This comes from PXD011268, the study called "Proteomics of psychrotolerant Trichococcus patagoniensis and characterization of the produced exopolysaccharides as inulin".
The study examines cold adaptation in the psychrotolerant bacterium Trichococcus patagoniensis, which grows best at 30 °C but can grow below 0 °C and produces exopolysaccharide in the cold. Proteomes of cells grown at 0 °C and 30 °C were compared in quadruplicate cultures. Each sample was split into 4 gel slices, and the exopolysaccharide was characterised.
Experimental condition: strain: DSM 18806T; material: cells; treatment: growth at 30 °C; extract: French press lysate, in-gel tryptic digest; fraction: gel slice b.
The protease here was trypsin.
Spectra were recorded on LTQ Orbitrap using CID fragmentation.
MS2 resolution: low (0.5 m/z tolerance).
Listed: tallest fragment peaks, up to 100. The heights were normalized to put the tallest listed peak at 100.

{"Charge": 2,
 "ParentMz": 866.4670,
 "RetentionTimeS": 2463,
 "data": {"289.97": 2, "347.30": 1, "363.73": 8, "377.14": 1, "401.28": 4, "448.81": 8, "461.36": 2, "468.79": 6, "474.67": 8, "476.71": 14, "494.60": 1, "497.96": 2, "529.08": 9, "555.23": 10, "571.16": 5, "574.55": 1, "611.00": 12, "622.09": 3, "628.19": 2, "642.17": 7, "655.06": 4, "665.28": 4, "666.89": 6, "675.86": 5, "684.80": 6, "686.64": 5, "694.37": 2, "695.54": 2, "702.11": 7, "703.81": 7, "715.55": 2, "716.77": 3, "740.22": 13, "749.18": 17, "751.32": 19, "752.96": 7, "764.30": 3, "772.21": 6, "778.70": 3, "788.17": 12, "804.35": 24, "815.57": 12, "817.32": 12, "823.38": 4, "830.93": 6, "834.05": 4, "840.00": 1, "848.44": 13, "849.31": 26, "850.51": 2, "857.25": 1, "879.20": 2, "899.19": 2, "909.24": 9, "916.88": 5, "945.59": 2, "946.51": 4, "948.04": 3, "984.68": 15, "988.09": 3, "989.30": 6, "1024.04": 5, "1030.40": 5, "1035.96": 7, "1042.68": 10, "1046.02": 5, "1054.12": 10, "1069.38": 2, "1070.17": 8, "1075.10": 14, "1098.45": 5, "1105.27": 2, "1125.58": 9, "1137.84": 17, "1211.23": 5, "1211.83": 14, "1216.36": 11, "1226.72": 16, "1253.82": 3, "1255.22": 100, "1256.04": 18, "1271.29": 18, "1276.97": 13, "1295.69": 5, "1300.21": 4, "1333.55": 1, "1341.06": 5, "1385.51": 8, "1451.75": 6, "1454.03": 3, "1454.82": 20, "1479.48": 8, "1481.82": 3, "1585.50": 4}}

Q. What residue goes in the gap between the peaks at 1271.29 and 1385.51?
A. Gap of 114.22 observed, consistent with residue mass 114.04 for asparagine (N).

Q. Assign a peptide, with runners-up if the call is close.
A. AYELPVDEIQLNSIK [secure]

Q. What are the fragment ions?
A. 363.73 = b3+, 655.06 = b6-H2O+, 684.80 = y12++, 702.11 = y6+, 740.22 = y13-H2O++, 749.18 = y13++, 788.17 = b7+, 815.57 = y7+, 830.93 = y14++, 899.19 = b8-H2O+, 1030.40 = b9+, 1255.22 = y11+, 1256.04 = y11+ iso1, 1271.29 = b11+, 1385.51 = b12+, 1479.48 = y13-H2O+, 1585.50 = b14+

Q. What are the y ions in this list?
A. y6, y7, y11, y12, y13 and y14.

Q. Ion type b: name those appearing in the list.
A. b3, b7, b9, b11, b12 and b14.

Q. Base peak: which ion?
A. m/z 1255.22 corresponds to y11+, i.e. the last 11 residues (PVDEIQLNSIK), charge 1+.